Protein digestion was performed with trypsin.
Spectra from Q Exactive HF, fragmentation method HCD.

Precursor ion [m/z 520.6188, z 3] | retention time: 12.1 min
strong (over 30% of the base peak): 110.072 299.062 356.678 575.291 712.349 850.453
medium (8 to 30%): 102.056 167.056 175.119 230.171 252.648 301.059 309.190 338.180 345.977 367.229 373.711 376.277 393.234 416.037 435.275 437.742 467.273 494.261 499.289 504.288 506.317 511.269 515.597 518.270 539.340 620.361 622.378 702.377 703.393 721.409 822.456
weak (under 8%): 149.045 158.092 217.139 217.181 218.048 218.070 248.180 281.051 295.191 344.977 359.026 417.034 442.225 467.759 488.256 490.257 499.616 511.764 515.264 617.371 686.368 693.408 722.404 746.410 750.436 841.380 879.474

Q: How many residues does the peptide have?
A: The peptide has 8 residues.

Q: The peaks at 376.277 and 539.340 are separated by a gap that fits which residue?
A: Delta = 163.063; match: tyrosine (Y) (residue mass 163.063).

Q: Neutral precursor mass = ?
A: 1558.835 Da, i.e. (m/z − 1.00728) × 3.

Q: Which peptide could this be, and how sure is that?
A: (tmt)-HHLEQM(ox)YK(tmt) (almost certain, 99%)

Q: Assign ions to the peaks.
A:
immonium H: 110.07
b2: 504.29
y2: 539.34
tag ion: 230.17
y1: 376.28
b1: 367.23
immonium E: 102.06
b2 2+: 252.65
b4 2+: 373.71
y3-CH4SO: 622.38
b5 2+: 437.74
b3 2+: 309.19
prec-CH4SO 3+: 499.29
y4-CH4SO: 750.44
b3: 617.37
b4: 746.41
y3: 686.37
y5-CH4SO: 879.47

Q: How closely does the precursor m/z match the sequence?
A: Calc. m/z 520.6183, error +0.9 ppm.